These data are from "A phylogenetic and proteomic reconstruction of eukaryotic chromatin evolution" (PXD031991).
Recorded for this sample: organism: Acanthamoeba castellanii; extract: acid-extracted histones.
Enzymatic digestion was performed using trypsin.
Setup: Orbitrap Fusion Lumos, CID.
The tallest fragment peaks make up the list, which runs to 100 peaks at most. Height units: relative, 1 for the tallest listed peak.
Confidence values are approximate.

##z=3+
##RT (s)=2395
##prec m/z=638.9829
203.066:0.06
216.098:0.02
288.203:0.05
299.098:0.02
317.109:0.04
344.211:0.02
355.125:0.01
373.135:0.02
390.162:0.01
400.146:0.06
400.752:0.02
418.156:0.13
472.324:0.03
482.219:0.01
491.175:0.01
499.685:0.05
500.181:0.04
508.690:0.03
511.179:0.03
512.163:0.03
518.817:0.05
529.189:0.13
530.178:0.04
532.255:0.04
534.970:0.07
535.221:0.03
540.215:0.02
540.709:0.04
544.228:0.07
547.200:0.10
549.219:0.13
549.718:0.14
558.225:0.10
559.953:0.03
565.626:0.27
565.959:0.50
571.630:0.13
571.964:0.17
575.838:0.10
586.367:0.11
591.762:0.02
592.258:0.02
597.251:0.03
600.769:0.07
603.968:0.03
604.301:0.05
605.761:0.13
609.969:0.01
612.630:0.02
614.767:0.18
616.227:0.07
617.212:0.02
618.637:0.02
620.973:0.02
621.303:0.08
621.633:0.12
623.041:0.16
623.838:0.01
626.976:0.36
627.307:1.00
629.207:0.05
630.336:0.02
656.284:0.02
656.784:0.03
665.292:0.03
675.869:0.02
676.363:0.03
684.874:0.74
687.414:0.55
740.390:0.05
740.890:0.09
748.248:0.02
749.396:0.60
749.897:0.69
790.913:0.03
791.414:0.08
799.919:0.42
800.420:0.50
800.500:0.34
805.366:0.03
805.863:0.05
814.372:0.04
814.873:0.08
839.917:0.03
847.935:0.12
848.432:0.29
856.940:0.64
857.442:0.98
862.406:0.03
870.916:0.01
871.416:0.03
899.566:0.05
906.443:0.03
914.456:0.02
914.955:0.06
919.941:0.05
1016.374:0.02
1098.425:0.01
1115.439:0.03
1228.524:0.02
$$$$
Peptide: SDNTESMNHVITNK[+56.0262]IR (85%)
Modified residues: propionylation on K14
Formula: C78H131N25O29S
Calculated monoisotopic mass: 1913.9265 Da
Error: +0.2 ppm
Bond coverage: 14 of 15
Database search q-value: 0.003
Protein: Putative transcriptional regulator, AsnC family (NVIE_029540, A0A060HW21)
Residues: 46-61
Order not fixed by the main ion series: S6-M7
Peak identities: {"b2": 203.066, "int(NT)": 216.098, "y2": 288.203, "b3-H2O": 299.098, "b3": 317.109, "y5++": 344.211, "a4": 390.162, "b4-H2O": 400.146, "y6++": 400.752, "b4": 418.156, "y3": 472.324, "int(MNHV)": 482.219, "b9-H2O++": 499.685, "b9-NH3++": 500.181, "b9++": 508.690, "y8++": 518.817, "b5-H2O": 529.189, "b5-NH3": 530.178, "b5": 547.200, "b10-H2O++": 549.219, "b10-H2O++ isotope": 549.718, "b10++": 558.225, "y14+++": 571.630, "y14+++ isotope": 571.964, "y9++": 575.838, "y4": 586.367, "b11-H2O++": 605.761, "y15+++": 609.969, "b11++": 614.767, "b12-H2O++": 656.284, "b12-H2O++ isotope": 656.784, "b12++": 665.292, "y11-H2O++": 675.869, "y11-NH3++": 676.363, "y11++": 684.874, "y5": 687.414, "y12-H2O++": 740.390, "y12-H2O++ isotope": 740.890, "b7-NH3": 748.248, "y12++": 749.396, "y12++ isotope": 749.897, "y13-H2O++": 790.913, "y13-NH3++": 791.414, "y13++": 799.919, "y13++ isotope": 800.420, "y6": 800.500, "b14-H2O++": 805.366, "b14-NH3++": 805.863, "b14++": 814.372, "b14++ isotope": 814.873, "y14-H2O++": 847.935, "y14-NH3++": 848.432, "y14++": 856.940, "y14++ isotope": 857.442, "b15-NH3++": 862.406, "b15++": 870.916, "y7": 899.566, "y15++": 914.456, "b9": 1016.374, "b10-NH3": 1098.425, "b10": 1115.439, "b11": 1228.524}